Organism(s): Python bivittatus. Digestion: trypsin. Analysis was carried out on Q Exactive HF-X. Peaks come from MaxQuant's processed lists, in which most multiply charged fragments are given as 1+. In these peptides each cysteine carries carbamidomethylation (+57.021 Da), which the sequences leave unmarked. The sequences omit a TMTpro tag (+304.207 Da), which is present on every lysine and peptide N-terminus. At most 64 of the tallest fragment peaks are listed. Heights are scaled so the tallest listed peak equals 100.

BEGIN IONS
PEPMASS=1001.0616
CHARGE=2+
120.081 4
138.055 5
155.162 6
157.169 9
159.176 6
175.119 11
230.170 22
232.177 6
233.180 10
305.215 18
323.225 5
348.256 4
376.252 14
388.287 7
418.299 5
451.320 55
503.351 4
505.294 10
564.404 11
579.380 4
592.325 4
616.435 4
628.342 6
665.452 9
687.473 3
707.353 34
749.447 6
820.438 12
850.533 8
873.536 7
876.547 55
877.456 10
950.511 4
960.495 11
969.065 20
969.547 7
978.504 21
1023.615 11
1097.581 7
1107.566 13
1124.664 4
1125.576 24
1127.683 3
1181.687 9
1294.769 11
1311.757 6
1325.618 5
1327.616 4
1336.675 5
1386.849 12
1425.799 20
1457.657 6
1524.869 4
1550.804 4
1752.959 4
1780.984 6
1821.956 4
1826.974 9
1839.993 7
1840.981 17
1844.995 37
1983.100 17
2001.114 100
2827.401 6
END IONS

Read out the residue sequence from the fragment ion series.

The precursor is at m/z 1001.0616, its charge is 2+, and its neutral mass is 2000.109 Da.

y fragments, read from the C-terminus, starting with one water and one proton (19.018):
y1 451.320: +432.302 = K(+304.21)
y2 564.404: +113.084 = L/I
y3 665.452: +101.048 = T
y5 876.547: +211.095 = a mass that would fit N + P
y6 1023.615: +147.068 = F
y7 1124.664: +101.049 = T
y8 1181.687: +57.023 = G
y9 1294.769: +113.082 = L/I
What is left from the last y ion to MH+: 706.35 = residues left unassigned

b fragments, read from the N-terminus, starting with one proton (1.007):
b1 376.252: +375.245 = A with the terminal +304.21
b2 505.294: +129.042 = E
b3 592.325: +87.031 = S
b4 707.353: +115.028 = D
b5 820.438: +113.085 = L/I
b6 877.456: +57.018 = G
b7 978.504: +101.048 = T
b8 1125.576: +147.072 = F
b10 1336.675: +211.099 = a mass that would fit N + P
b12 1550.804: +214.129 = a mass that would fit L/I + T
Remaining mass between the last b ion and MH+ - H2O: 432.30 = K(+304.21)

Combined: AESDLGTF<gap 211.099>TLK. These steps give only the mass of each gap. L stands for leucine or isoleucine, which have the same mass.

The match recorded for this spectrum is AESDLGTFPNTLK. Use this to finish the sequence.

- PN: calculated 211.096, observed 211.099
The whole peptide comes to 2000.108 Da, against 2000.109 measured.

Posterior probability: 99%
Peaks accounted for: 120.081 imm F, 305.215 tag ion, 348.256 a1, 376.252 b1, 451.320 y1, 505.294 b2, 564.404 y2, 592.325 b3, 665.452 y3, 707.353 b4, 820.438 b5, 876.547 y5, 877.456 b6, 950.511 a7, 960.495 b7-H2O, 978.504 b7, 1023.615 y6, 1097.581 a8, 1107.566 b8-H2O, 1124.664 y7, 1125.576 b8, 1181.687 y8, 1294.769 y9, 1336.675 b10, 1550.804 b12, 2001.114 p